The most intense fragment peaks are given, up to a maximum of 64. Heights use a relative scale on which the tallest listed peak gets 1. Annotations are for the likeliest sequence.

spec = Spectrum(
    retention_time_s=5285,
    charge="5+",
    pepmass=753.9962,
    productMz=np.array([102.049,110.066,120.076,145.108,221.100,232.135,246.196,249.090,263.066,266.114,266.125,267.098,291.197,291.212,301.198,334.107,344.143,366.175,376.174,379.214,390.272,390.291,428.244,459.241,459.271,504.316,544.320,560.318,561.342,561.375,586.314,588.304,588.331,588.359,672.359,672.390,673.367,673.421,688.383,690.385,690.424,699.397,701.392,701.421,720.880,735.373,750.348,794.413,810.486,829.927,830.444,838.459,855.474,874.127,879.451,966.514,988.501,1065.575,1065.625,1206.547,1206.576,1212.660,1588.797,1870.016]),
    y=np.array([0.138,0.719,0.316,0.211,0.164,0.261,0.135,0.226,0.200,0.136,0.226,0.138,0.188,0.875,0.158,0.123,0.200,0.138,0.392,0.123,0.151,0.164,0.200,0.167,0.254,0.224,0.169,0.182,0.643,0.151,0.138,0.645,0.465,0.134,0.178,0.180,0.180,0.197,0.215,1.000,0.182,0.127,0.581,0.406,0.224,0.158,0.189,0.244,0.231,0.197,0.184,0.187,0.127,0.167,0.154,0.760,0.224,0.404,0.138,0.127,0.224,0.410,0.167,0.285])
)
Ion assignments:
291.212	y1 +K[+144.1021]
390.291	y2 +V
504.316	y3 +N
561.342	y4 +G
690.385	y5 +E
673.367	y11^2
459.271	b3 +[+144.1021]-SLN
588.304	b4 +E
701.392	b5 +L
838.459	b6 +H
966.514	b7 +Q
1065.575	b8 +V
1212.660	b9 +F
720.880	b11^2 +LD
794.413	b12^2 +M[+15.9949]
829.927	b13^2 +A
879.451	b14^2 +V
874.127	b22^3
988.501	b25^3 +LDD
544.320	y4-NH3
672.390	y5-H2O
560.318	a4
266.125	HQ internal
334.107	DM[+15.9949]A internal
344.143	LDD internal
366.175	VEH internal
145.108	intact tag
Putative peptide: [+144.1021]-SLNELHQVFLDM[+15.9949]AVLVEHQGAQLDDIEGNVK[+144.1021]
Chance of being right: 0.99
Monoisotopic mass: 3764.9287 Da
Explained intensity: 53%
Backbone bonds with an ion: 19 of 30
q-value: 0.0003
Residues the ladder does not order: S1-N3, L10-D11, L15-G20, A21-Q22, L23-D25

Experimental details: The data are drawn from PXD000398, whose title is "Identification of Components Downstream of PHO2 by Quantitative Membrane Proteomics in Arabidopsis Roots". Sample species: Arabidopsis thaliana. Experimental condition: material: root; fraction: SCX fraction 48. Protease for the digest: trypsin. Recorded on TripleTOF 5600.